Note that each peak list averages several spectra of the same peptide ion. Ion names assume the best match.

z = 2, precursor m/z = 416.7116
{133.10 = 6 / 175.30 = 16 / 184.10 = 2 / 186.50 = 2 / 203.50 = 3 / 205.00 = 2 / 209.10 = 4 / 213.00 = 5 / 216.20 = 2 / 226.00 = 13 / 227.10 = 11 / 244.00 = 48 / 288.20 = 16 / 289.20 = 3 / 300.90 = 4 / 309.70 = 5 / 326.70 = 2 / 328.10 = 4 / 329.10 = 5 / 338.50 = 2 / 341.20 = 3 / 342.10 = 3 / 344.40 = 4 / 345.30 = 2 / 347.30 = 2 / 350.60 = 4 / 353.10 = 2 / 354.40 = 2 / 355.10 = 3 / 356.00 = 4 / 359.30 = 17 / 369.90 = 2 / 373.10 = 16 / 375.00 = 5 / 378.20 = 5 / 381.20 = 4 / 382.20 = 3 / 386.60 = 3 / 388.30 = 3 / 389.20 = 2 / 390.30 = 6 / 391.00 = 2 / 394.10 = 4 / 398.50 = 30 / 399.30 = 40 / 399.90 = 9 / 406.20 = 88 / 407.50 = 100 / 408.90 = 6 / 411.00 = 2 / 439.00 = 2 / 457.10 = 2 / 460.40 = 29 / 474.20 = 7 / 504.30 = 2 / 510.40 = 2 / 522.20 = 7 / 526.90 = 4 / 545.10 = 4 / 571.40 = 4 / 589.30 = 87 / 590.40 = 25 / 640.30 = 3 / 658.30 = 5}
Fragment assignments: 175.30 y1, 216.20 a2, 226.00 b2-H2O, 244.00 b2, 288.20 y2, 341.20 y3-H2O, 355.10 b3-H2O, 359.30 y3, 373.10 b3, 407.50 precursor-H2O++, 460.40 y4, 474.20 b4, 571.40 y5-H2O, 589.30 y5, 590.40 y5 isotope, 640.30 b6-H2O, 658.30 b6
Sequence: DQETALR (99%)
PTMs: none; Chemical formula: C33H57N11O14; Explained intensity: 55%; Bonds covered: 5 of 6; Protein's organism: Schizosaccharomyces pombe; Residues the ladder does not order: D1-Q2

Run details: Species sampled: Schizosaccharomyces pombe. MS/MS fragmentation: CID. Expect fragment mass errors of up to 0.5 m/z.